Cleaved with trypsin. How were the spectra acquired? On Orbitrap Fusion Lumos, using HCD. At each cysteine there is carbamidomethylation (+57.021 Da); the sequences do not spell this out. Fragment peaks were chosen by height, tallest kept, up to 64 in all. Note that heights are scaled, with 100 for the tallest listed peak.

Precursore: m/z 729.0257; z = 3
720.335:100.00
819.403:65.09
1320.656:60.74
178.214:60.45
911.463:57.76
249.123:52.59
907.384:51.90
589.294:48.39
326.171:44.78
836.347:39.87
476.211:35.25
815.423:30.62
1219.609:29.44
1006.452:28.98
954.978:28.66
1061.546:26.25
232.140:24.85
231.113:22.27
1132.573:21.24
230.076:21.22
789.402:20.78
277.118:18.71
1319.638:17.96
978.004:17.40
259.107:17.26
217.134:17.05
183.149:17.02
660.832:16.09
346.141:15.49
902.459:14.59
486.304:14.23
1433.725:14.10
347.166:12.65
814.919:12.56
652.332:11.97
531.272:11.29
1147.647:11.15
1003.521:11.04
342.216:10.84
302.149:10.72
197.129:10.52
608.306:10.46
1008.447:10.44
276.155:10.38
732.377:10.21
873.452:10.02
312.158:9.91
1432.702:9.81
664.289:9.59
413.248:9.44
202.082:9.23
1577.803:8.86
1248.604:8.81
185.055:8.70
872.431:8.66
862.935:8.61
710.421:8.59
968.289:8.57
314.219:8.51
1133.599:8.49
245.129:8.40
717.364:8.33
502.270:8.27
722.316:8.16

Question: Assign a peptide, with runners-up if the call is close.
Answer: EFSPFGSITSAK[GG]VMLEDGR
Certainty: 0.99

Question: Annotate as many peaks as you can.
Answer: 217.134 int. PF-CO; 232.140 y2; 245.129 int. PF; 249.123 a2; 259.107 b2-H2O; 277.118 b2; 302.149 int. PFG; 314.219 int. K[GG]V-CO; 342.216 int. K[GG]V; 346.141 b3-H2O; 347.166 y3; 413.248 int. AK[GG]V; 476.211 y4; 531.272 y8++; 589.294 y5; 660.832 y11++; 720.335 y6; 789.402 y14++; 819.403 y7; 862.935 y15++; 902.459 y16-H2O++; 911.463 y16++; 954.978 y17++; 1061.546 y8; 1132.573 y9; 1219.609 y10; 1320.656 y11; 1577.803 y14